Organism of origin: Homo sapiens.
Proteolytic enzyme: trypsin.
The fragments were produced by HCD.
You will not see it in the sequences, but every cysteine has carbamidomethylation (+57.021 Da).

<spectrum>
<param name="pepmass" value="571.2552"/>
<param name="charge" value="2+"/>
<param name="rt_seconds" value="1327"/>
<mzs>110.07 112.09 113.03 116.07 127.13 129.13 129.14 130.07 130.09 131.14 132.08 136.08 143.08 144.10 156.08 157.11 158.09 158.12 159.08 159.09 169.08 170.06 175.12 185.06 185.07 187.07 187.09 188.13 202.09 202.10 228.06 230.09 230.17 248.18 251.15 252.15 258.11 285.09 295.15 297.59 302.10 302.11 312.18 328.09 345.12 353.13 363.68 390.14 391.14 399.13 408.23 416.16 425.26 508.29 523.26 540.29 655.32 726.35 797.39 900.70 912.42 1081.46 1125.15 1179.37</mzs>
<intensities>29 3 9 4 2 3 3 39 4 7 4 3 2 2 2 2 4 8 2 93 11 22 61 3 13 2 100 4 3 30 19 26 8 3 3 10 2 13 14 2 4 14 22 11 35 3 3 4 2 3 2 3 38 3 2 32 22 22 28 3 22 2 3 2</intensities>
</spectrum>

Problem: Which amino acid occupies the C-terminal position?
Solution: Arginine, i.e. R.

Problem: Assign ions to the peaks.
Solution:
m/z 110.07: imm. H
m/z 112.09: imm. R-NH3
m/z 143.08: int. AA
m/z 157.11: y1-H2O+
m/z 158.09: y1-NH3+
m/z 159.08: int. DA-CO
m/z 159.09: imm. W
m/z 175.12: y1+
m/z 187.07: int. DA
m/z 202.10: a1+
m/z 230.09: b1+
m/z 251.15: int. IH
m/z 258.11: int. DAA
m/z 295.15: y2-NH3+
m/z 302.10: int. ADD
m/z 312.18: y2+
m/z 345.12: b2+
m/z 363.68: y6++
m/z 408.23: y3-NH3+
m/z 416.16: b3+
m/z 425.26: y3+
m/z 523.26: y4-NH3+
m/z 540.29: y4+
m/z 655.32: y5+
m/z 726.35: y6+
m/z 797.39: y7+
m/z 912.42: y8+

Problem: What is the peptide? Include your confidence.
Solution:
1) [+43.0058]-WDAADDIHR, 99%

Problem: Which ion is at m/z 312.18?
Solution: The ion y2+ gives the peak at m/z 312.18; it corresponds to the last 2 residues (HR), charge 1+.

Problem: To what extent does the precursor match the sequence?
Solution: The theoretical value, m/z 571.2547, yields a relative error of +0.9 ppm.

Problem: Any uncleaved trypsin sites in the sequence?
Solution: Missed sites: 0.